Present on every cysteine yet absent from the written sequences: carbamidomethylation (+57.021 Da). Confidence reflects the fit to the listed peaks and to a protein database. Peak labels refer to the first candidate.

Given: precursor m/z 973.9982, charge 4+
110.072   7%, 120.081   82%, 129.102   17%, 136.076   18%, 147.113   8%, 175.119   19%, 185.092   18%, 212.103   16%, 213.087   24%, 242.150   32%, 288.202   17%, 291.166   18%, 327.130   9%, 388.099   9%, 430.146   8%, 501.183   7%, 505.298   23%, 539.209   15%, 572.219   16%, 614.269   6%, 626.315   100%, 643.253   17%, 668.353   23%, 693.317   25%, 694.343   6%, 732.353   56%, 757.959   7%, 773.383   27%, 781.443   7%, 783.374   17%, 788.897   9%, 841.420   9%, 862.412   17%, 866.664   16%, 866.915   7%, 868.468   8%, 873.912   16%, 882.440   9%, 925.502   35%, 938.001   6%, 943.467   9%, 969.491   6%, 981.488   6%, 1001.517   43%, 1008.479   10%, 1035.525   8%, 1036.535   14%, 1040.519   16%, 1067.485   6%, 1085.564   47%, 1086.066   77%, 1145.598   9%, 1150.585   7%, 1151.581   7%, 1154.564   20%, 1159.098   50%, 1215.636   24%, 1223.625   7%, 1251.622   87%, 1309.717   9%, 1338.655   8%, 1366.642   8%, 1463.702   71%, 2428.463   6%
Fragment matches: 147.113 y1 +K, 291.166 y3 +GS, 505.298 y5 +TL, 668.353 y6 +Y, 781.443 y7 +L, 868.468 y8 +S, 925.502 y9 +G, 1040.519 y10 +D, 1154.564 y11 +N, 1251.622 y12 +P, 626.315 y12++, 1366.642 y13 +D, 1463.702 y14 +P, 732.353 y14++, 788.897 y15++ +L, 773.383 b6, 1309.717 b11, 1001.517 b17++, 1085.564 b19++ +PA, 1159.098 b20++ +F, 1215.636 b21++ +L, 129.102 y1-H2O, 1150.585 b20-NH3++, 185.092 int DP-CO, 212.103 int PN, 213.087 int DP, 242.150 int LQ, 327.130 int DPN, 539.209 int PDPND, 693.317 int PTHVEE, 110.072 H immonium, 120.081 F immonium, 136.076 Y immonium, 1086.066 b19++ isotope
Candidate: WTLKEDPVLQVPTHVEEPAFLPDPNDGSLYTLGSK, 99%
Modifications: none
Theoretical neutral mass: 3891.9571 Da
Bond coverage: 17 of 34
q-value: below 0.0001
Protein's organism: Homo sapiens
Observed mass: 3891.964 Da

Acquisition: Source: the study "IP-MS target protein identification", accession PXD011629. Monoclonal antibodies were used to immunoprecipitate their target proteins from cell culture extracts, maize or zebrafish tissue lysates. The specific bands, identified by comparison with a negative antibody control on SDS-PAGE and Western blot, were excised and analysed by LC-MS/MS to identify the antigen. Sample conditions: material: SDS-PAGE gel band of immunoprecipitate; treatment: immunoprecipitation with monoclonal antibody; extract: antibody pull-down, in-gel digest. Enzymatic digestion was performed using trypsin. Peptides were fragmented with HCD.